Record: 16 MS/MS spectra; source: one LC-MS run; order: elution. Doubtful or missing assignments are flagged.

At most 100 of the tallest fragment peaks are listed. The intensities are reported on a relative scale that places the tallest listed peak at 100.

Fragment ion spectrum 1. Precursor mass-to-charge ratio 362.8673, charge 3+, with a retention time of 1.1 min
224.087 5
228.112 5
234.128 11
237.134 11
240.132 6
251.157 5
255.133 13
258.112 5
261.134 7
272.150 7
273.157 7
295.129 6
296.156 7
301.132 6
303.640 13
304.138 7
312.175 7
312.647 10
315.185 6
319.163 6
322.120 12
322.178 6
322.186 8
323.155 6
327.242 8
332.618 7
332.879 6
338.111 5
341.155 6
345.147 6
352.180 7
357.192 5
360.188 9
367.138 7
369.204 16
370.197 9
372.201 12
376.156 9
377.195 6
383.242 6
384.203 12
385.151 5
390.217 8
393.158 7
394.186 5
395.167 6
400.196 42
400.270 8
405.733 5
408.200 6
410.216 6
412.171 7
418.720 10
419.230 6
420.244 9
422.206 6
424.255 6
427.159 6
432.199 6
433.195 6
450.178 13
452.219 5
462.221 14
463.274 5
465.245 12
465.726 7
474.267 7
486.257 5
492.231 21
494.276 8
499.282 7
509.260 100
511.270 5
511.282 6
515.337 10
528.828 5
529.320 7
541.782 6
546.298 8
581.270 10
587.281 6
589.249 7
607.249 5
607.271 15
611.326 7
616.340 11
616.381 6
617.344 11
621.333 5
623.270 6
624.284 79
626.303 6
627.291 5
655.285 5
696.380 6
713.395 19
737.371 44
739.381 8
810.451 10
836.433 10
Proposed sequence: IHVIDHS(-h2o)GAR 85%; or none of these 15%
Annotated peaks: y5(2+) (255.133) | y6-H2O(2+) (303.640) | y6-NH3(2+) (304.138) | y6(2+) (312.647) | precursor-NH3(3+) (357.192) | y7-H2O(2+) (360.188) | y4 (372.201) | y8-NH3(2+) (410.216) | y8(2+) (418.720) | HVID internal (465.245) | y5-NH3 (492.231) | y5 (509.260) | y6 (624.284) | y7 (737.371) | y8 (836.433)

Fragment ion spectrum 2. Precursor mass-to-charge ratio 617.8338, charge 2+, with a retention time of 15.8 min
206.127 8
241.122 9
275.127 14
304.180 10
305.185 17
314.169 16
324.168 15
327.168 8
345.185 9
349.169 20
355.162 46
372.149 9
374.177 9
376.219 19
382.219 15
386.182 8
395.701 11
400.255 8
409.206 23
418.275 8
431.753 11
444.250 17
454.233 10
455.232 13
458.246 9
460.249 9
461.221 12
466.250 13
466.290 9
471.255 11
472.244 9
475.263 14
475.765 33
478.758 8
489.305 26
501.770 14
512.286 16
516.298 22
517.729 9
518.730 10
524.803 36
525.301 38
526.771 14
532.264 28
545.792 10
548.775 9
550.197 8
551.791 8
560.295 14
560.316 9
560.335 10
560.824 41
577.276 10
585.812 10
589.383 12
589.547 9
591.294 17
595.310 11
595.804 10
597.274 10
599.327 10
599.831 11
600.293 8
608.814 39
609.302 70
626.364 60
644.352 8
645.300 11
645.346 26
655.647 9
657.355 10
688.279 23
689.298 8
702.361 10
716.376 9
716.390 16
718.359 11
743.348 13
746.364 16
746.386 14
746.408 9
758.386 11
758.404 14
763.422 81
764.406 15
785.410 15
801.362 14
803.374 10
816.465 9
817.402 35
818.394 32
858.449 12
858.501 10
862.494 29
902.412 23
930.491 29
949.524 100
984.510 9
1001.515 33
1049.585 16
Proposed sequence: N(deam)AVSVHHALASK 99%
Annotated peaks: HH internal (275.127) | y3 (305.185) | SVH internal (324.168) | b4-H2O (355.162) | y7(2+) (382.219) | y4-H2O (400.255) | b8(2+) (409.206) | y4 (418.275) | y8(2+) (431.753) | a5 (444.250) | b5-H2O (454.233) | b5 (472.244) | y9(2+) (475.263) | y5 (489.305) | y10-NH3(2+) (516.298) | y10(2+) (524.803) | y10(2+)+i (525.301) | y11(2+) (560.316) | b6-H2O (591.294) | precursor-H2O(2+) (608.814) | b6 (609.302) | y6 (626.364) | b7 (746.364) | y7-NH3 (746.386) | y7 (763.422) | b8 (817.402) | y8 (862.494) | b9 (930.491) | y9 (949.524) | b10-NH3 (984.510) | b10 (1001.515)

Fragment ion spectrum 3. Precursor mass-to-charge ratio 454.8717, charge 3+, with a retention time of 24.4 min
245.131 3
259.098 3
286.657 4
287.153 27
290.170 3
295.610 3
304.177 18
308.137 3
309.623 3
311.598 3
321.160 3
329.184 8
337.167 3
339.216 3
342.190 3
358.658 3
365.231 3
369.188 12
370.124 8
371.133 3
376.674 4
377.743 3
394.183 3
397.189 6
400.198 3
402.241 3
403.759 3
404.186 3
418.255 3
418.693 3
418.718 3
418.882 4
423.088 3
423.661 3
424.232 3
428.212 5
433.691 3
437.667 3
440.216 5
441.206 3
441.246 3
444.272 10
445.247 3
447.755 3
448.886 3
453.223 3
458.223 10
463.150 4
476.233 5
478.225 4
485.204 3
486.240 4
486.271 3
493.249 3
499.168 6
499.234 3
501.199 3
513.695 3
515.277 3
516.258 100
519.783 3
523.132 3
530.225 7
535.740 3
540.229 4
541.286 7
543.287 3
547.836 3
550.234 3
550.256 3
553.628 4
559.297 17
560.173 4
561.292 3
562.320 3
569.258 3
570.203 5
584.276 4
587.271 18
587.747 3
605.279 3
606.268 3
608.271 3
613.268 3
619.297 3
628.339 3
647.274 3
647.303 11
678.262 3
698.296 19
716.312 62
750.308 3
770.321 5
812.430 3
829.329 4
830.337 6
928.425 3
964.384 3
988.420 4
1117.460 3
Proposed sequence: unassigned

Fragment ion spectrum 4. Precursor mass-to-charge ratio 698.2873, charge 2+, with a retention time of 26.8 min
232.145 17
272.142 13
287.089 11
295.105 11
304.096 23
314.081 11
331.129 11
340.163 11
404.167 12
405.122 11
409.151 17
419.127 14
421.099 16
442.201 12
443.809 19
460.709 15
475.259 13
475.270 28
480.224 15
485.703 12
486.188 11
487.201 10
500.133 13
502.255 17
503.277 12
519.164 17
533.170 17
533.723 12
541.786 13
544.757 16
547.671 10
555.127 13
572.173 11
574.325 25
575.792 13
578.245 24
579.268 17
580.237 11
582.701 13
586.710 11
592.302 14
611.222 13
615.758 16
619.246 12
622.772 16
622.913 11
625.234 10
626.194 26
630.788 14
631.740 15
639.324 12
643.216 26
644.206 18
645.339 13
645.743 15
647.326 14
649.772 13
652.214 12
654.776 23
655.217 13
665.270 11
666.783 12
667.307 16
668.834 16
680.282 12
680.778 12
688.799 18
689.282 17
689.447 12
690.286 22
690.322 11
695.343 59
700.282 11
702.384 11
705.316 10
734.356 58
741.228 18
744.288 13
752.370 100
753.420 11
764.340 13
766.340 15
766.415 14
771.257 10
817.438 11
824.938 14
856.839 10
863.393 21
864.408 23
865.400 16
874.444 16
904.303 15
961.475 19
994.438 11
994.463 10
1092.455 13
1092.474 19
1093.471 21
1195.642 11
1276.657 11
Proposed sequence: DGMDNQ(-nh3)GGYGSVGR 75%; or DGMDN(-nh3)QGGYGSVGR 15%
These differ only in where the modification sits.
Annotated peaks (first sequence): y2 (232.145) | b3 (304.096) | b4 (419.127) | y5 (475.259) | y10-H2O(2+) (480.224) | b5 (533.170) | b6-H2O (626.194) | b6 (644.206) | precursor-H2O(2+) (689.282) | y7 (695.343) | y8-H2O (734.356) | b8-NH3 (741.228) | y8 (752.370) | y9 (863.393) | y11 (1092.474) | y11+i (1093.471)

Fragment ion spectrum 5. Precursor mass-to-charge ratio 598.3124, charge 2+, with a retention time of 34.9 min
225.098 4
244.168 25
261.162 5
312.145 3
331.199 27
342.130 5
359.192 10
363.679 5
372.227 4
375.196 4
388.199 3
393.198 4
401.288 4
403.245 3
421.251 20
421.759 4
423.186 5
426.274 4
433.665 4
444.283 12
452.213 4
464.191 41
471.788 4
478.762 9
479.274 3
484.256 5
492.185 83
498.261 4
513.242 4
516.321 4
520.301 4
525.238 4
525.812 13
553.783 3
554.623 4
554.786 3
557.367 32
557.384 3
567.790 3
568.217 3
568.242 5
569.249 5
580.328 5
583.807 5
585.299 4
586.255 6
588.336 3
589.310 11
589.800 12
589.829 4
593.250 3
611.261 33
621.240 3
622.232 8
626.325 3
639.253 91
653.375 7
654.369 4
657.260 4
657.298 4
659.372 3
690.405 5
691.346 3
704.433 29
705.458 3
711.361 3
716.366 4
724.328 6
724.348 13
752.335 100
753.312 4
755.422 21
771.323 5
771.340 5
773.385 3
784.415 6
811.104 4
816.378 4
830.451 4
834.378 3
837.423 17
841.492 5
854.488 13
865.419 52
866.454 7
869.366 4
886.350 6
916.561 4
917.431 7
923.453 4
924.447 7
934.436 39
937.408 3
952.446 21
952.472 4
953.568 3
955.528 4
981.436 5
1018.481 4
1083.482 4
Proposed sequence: (pyro)-EQDHFLISPK 75%; or none of these 25%
Annotated peaks: y2 (244.168) | FL internal (261.162) | y3 (331.199) | y7(2+) (421.251) | y4-H2O (426.274) | y4 (444.283) | a4 (464.191) | y8(2+) (478.762) | b4 (492.185) | y5 (557.367) | precursor-H2O(2+) (589.310) | precursor-NH3(2+) (589.800) | a5 (611.261) | b5-H2O (621.240) | b5-NH3 (622.232) | b5 (639.253) | y6 (704.433) | b6 (752.335) | a7 (837.423) | y7 (841.492) | b7 (865.419) | b8-H2O (934.436) | b8 (952.446)

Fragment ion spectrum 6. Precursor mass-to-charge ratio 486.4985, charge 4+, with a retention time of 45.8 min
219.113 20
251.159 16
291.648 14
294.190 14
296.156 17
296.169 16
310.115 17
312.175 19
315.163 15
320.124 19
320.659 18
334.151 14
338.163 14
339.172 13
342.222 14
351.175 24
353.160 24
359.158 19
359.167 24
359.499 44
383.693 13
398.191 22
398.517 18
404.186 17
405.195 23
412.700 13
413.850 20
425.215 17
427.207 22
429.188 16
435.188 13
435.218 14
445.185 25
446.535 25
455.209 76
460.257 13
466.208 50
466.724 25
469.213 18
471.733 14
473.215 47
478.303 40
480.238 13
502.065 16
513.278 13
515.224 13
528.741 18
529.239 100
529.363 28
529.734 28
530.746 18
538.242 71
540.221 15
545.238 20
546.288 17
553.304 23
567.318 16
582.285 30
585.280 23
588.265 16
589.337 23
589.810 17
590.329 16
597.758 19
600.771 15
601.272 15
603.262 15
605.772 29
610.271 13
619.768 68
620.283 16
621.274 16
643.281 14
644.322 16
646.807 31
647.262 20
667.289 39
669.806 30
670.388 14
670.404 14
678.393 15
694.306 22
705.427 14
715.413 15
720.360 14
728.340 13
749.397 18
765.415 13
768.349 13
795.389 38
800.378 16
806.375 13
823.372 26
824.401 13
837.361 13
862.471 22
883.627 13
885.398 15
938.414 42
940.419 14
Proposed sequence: HTSFHGVGHDYVQLAFK 95%
Annotated peaks: GHD internal (310.115) | b6(2+) (334.151) | HGVG internal (351.175) | b10(3+) (359.158) | SFHG internal (429.188) | b12(3+) (446.535) | b4-H2O (455.209) | QLAF internal (460.257) | b4 (473.215) | y4 (478.303) | HDYV internal (515.224) | b10-H2O(2+) (529.239) | b10(2+) (538.242) | y5-NH3 (589.337) | b5 (610.271) | b11(2+) (619.768) | b6 (667.289) | y6 (705.427) | a8 (795.389) | b8 (823.372)

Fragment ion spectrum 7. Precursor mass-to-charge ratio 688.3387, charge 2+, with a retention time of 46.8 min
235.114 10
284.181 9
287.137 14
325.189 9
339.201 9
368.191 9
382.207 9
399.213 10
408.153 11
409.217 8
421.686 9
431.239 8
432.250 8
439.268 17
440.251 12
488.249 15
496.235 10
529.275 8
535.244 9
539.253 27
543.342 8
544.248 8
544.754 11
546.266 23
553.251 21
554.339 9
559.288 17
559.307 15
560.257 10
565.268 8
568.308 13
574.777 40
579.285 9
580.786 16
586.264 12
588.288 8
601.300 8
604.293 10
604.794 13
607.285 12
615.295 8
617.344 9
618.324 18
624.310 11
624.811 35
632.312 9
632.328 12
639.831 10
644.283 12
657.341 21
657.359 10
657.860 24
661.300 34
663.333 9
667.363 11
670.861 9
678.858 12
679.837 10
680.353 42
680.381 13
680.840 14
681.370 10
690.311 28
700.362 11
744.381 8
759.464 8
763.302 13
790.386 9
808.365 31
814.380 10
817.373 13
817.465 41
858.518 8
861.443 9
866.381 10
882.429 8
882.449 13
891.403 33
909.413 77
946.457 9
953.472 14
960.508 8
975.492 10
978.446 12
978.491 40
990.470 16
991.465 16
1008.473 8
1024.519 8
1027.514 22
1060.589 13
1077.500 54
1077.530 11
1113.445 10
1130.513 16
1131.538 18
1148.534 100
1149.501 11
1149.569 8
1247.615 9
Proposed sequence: GAVAS(-h2o)VTFDDFHK 80%; or GAVASVT(-h2o)FDDFHK 5%; or none of these 15%
These differ only in where the modification sits.
Annotated peaks (first sequence): VAS(-h2o)V internal (339.201) | b5 (368.191) | y3 (431.239) | y8-NH3(2+) (496.235) | y9(2+) (539.253) | y4 (546.266) | b7 (568.308) | y10(2+) (574.777) | b12(2+) (615.295) | y11(2+) (624.310) | y5 (661.300) | y6 (808.365) | y7-H2O (891.403) | y7 (909.413) | y8-H2O (990.470) | y8-NH3 (991.465) | y8 (1008.473) | y9 (1077.500) | y10-H2O (1130.513) | y10 (1148.534) | y11 (1247.615)

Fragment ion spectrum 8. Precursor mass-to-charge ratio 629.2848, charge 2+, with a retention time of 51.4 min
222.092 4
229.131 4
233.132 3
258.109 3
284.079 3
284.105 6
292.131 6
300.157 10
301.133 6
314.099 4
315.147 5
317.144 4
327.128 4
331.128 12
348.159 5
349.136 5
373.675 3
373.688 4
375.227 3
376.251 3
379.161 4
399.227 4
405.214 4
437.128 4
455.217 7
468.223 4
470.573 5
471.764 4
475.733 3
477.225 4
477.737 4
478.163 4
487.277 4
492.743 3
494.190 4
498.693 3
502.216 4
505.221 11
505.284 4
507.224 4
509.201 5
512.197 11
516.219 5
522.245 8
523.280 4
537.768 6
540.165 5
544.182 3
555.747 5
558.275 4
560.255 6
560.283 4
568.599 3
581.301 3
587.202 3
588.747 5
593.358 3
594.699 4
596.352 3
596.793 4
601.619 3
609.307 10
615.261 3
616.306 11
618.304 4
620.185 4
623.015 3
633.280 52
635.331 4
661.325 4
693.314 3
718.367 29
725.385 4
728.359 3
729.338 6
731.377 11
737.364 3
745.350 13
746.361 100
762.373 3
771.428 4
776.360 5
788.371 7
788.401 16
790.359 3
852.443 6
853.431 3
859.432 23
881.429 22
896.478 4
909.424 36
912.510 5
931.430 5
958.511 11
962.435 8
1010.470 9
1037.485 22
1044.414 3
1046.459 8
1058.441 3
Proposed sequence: HYGFQLYQSD 99%
Annotated peaks: b2 (301.133) | b5(2+) (317.144) | y3-H2O (331.128) | y3 (349.136) | b6(2+) (373.688) | YQS internal (379.161) | QLY internal (405.214) | b7(2+) (455.217) | a4 (477.225) | y4-H2O (494.190) | b4 (505.221) | y4 (512.197) | b5-H2O (615.261) | b5 (633.280) | a6 (718.367) | b6-H2O (728.359) | b6-NH3 (729.338) | b6 (746.361) | a7 (881.429) | b7 (909.424) | b8 (1037.485)

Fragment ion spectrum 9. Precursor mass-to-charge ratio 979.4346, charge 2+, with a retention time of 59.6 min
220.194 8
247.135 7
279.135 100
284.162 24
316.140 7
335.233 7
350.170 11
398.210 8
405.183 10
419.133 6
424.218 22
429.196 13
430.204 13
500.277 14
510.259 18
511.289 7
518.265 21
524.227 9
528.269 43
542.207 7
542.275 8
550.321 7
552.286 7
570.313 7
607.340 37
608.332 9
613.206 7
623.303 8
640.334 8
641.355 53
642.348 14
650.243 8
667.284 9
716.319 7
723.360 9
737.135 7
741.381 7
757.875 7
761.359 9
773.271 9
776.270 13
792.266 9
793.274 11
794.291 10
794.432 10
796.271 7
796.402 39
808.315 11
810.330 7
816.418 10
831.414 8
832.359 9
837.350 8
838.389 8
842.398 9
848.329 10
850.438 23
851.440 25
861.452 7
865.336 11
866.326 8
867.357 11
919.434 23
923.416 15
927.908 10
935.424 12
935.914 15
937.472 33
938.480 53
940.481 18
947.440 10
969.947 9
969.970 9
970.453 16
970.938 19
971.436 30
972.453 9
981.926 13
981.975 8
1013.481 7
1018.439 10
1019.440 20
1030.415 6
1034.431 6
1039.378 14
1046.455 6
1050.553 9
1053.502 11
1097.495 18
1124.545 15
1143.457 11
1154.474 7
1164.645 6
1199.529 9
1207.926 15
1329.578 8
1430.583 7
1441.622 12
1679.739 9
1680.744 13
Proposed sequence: EAEVVLC(pam)GGTESM(ox)SQAPY 65%; or none of these 35%
Annotated peaks: y2 (279.135) | y3 (350.170) | b4 (429.196) | b5-H2O (510.259) | b5 (528.269) | b6 (641.355) | y11 (1143.457) | y13 (1430.583) | b16 (1679.739) | b16+i (1680.744)

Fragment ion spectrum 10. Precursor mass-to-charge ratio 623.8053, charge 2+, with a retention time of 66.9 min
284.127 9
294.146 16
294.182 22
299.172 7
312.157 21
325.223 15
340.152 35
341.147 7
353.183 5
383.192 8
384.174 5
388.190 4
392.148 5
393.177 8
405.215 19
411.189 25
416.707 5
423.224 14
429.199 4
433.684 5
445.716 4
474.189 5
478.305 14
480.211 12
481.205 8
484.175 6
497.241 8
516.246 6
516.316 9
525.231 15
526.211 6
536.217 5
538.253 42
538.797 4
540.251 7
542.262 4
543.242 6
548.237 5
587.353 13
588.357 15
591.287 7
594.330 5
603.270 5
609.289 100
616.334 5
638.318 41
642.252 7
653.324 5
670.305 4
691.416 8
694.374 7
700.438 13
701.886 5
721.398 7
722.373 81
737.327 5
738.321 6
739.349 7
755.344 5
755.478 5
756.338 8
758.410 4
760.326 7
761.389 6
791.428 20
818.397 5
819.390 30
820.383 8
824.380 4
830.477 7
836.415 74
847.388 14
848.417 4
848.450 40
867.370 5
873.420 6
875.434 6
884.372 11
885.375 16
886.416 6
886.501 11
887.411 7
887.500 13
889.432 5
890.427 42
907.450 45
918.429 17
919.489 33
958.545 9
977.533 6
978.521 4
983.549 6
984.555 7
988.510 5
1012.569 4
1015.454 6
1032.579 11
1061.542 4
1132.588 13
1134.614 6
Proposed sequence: (pyro)-EDIANLADEFK 75%; or none of these 25%
Annotated peaks: y2 (294.182) | IAN internal (299.172) | a3 (312.157) | b3 (340.152) | a4 (383.192) | DEF internal (392.148) | b4-H2O (393.177) | y3-H2O (405.215) | b4 (411.189) | y3 (423.224) | LADE internal (429.199) | y8-NH3(2+) (445.716) | b5 (525.231) | y4 (538.253) | y5 (609.289) | b6 (638.318) | y6 (722.373) | y7-NH3 (819.390) | b8 (824.380) | y7 (836.415) | y8-NH3 (890.427) | y8 (907.450)

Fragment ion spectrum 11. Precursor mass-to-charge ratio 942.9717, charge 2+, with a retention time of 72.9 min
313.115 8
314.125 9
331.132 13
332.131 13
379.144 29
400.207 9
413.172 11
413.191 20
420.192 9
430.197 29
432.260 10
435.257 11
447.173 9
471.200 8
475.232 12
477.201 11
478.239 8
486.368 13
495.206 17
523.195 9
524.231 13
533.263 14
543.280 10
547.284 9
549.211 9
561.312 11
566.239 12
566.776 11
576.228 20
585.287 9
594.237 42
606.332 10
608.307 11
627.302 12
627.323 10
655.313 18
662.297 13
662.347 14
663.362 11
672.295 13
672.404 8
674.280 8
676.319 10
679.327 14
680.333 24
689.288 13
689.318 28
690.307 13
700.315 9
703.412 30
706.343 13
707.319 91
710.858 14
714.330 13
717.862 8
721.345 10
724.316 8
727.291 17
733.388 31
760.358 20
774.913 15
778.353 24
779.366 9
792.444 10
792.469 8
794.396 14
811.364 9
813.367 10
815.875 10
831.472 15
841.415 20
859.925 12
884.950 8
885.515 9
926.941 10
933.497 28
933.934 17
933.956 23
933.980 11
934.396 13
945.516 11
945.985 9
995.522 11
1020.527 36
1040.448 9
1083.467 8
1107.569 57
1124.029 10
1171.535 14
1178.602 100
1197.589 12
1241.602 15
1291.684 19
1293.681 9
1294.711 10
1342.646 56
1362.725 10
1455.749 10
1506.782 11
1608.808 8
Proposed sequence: FGC(pam)GSAIASSSLATEWVK 99%
Annotated peaks: b3 (379.144) | y3 (432.260) | b5 (523.195) | a6 (566.239) | b6-H2O (576.228) | b6 (594.237) | y5 (662.347) | a7 (679.327) | b7 (707.319) | y6 (733.388) | b8 (778.353) | y8 (933.497) | precursor-H2O(2+) (933.956) | b10-H2O (934.396) | y9 (1020.527) | y10 (1107.569) | y11 (1178.602) | y12 (1291.684) | y13 (1362.725) | y15 (1506.782)

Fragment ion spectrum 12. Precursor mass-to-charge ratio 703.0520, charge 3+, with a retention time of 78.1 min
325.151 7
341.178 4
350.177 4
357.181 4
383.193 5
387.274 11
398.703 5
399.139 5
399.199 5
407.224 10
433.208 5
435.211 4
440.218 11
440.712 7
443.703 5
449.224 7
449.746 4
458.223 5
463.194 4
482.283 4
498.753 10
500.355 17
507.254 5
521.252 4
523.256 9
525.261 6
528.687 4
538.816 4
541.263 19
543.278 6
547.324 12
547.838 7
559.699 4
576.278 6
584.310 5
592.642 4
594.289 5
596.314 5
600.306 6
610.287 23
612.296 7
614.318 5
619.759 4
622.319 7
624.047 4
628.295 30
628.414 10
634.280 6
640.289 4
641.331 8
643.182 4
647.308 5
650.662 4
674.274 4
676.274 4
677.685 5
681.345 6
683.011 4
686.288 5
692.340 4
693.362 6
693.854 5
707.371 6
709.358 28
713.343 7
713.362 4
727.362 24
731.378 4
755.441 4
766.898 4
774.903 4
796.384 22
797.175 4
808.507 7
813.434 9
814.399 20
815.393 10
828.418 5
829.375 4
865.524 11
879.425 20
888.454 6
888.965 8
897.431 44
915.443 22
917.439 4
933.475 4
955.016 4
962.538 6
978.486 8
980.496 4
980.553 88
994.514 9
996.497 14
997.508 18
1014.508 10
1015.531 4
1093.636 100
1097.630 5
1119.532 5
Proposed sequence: SPPTSASVSTVIDGPT(-h2o)QILVR 85%; or none of these 15%
Annotated peaks: b4 (383.193) | y3 (387.274) | y4 (500.355) | b6-H2O (523.256) | b6 (541.263) | PTSASV internal (543.278) | y10(2+) (547.324) | b7-H2O (610.287) | b7 (628.295) | y5 (628.414) | b8-H2O (709.358) | b8 (727.362) | b9-H2O (796.384) | y7 (808.507) | b9 (814.399) | y8 (865.524) | b10-H2O (897.431) | b10 (915.443) | y9-H2O (962.538) | y9 (980.553) | b11-H2O (996.497) | b11 (1014.508) | y10 (1093.636)

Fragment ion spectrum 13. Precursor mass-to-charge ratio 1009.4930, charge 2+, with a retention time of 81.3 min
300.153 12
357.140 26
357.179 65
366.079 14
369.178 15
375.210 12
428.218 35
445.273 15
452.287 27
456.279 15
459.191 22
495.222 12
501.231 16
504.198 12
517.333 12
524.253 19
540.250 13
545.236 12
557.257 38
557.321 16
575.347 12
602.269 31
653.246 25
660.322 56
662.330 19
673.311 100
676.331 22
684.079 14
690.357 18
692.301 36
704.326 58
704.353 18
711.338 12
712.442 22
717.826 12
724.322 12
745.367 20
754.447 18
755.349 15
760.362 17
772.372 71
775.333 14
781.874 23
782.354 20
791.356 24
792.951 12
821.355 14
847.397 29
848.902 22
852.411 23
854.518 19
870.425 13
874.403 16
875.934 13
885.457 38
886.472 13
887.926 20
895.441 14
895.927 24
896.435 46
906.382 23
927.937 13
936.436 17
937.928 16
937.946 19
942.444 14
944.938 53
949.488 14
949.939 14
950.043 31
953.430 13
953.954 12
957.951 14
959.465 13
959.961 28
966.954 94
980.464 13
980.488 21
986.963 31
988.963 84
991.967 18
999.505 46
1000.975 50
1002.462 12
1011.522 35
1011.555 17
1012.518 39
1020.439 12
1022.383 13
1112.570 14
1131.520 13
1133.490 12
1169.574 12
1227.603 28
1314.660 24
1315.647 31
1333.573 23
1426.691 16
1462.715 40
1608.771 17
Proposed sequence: VEQAEFSDLNLVAHANGGF 99%
Annotated peaks: b3 (357.179) | b4 (428.218) | b5 (557.257) | y6 (602.269) | y7 (673.311) | a6 (676.331) | b6 (704.326) | y8-NH3 (755.349) | y8 (772.372) | b7 (791.356) | y9 (885.457) | y17(2+) (895.441) | b8 (906.382) | y18(2+) (959.961) | y10 (999.505) | precursor-NH3(2+) (1000.975) | y11 (1112.570) | b10 (1133.490) | y12 (1227.603) | y13 (1314.660)

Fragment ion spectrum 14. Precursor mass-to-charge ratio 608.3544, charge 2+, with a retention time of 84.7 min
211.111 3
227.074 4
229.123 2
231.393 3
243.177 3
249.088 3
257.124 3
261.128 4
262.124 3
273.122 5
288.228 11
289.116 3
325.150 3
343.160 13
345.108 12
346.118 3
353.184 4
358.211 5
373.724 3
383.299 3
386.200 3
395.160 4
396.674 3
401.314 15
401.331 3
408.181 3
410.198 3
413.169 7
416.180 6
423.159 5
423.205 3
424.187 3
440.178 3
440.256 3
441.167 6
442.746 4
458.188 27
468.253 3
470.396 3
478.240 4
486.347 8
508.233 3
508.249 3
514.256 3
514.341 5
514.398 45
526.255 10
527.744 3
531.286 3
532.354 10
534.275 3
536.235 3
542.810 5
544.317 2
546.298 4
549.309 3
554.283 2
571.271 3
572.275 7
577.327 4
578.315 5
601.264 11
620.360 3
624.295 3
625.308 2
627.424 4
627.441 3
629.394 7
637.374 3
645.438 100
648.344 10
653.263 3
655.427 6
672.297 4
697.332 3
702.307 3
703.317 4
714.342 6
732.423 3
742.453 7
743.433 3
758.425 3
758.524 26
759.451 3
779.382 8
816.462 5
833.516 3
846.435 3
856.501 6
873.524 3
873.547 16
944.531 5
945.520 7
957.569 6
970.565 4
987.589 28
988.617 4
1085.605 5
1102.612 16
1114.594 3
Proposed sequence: unidentified

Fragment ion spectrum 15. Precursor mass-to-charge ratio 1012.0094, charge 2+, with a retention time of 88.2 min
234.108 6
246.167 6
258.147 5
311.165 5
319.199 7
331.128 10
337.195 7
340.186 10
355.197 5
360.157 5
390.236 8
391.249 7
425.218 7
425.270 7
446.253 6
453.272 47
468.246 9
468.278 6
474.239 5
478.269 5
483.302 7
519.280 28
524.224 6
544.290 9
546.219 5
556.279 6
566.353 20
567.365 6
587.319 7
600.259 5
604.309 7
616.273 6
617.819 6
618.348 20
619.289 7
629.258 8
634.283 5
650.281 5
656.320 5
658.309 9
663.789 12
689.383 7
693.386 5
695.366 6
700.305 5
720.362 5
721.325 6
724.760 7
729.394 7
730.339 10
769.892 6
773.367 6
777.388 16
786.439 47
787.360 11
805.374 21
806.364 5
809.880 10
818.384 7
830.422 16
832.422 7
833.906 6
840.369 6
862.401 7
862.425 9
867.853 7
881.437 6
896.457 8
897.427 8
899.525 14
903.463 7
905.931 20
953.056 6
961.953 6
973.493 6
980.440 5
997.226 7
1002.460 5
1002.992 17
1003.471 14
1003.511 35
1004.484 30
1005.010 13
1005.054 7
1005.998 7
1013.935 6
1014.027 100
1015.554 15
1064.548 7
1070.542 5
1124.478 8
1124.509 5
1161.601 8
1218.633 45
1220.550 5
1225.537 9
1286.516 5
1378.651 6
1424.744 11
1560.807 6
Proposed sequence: LVSQDN(deam)FGFDLPAVEAATK 80%; or LVSQ(deam)DNFGFDLPAVEAATK 20%
These differ only in where the modification sits.
Annotated peaks (first sequence): y3 (319.199) | SQD internal (331.128) | y4 (390.236) | PAVEA internal (468.246) | y5 (519.280) | y6 (618.348) | b6 (658.309) | y7 (689.383) | y8 (786.439) | b7-H2O (787.360) | b7 (805.374) | b8 (862.401) | y17-NH3(2+) (897.427) | y9 (899.525) | y17(2+) (905.931) | precursor-H2O(2+) (1002.992) | b10 (1124.478) | y12 (1218.633) | b11-NH3 (1220.550)

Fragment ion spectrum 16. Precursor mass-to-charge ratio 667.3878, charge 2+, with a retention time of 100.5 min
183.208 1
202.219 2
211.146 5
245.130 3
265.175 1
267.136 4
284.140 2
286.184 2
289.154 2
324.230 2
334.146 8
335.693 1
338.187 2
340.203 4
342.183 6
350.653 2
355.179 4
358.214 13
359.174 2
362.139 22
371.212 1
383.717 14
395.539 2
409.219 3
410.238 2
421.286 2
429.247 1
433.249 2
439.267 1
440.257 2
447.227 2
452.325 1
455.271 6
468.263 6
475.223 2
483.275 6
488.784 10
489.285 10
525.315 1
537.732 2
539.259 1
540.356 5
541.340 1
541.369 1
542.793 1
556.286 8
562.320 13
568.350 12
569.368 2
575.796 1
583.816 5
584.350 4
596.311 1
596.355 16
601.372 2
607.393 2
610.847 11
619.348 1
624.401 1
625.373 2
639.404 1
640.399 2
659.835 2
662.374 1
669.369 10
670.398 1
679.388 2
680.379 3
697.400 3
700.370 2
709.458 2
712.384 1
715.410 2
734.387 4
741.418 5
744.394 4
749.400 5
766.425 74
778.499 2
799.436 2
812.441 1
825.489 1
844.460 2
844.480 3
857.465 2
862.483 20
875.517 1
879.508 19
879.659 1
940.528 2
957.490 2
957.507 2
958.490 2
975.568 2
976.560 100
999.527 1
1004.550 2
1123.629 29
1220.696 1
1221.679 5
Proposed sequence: LPFPLPLFAYR 99%
Annotated peaks: b2 (211.146) | PF internal (245.130) | LPL internal (324.230) | y2 (338.187) | b3-H2O (340.203) | PFP internal (342.183) | b3 (358.214) | y6(2+) (383.717) | y3 (409.219) | PLFA internal (429.247) | y7(2+) (440.257) | b4 (455.271) | y8(2+) (488.784) | y8(2+)+i (489.285) | y4-NH3 (539.259) | a5 (540.356) | y4 (556.286) | y9(2+) (562.320) | b5 (568.350) | y10(2+) (610.847) | y5 (669.369) | y6-NH3 (749.400) | y6 (766.425) | b7 (778.499) | y7-NH3 (862.483) | y7 (879.508) | y8 (976.560) | y9 (1123.629) | y10 (1220.696)

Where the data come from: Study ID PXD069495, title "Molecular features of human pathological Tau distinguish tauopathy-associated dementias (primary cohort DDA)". The sample originates from Homo sapiens. The sample: material: cerebral cortex; clinical group: chronic traumatic encephalopathy; extract: sarkosyl-insoluble fraction. The peptides come from proteins digested with trypsin. The peptides were measured on timsTOF Pro.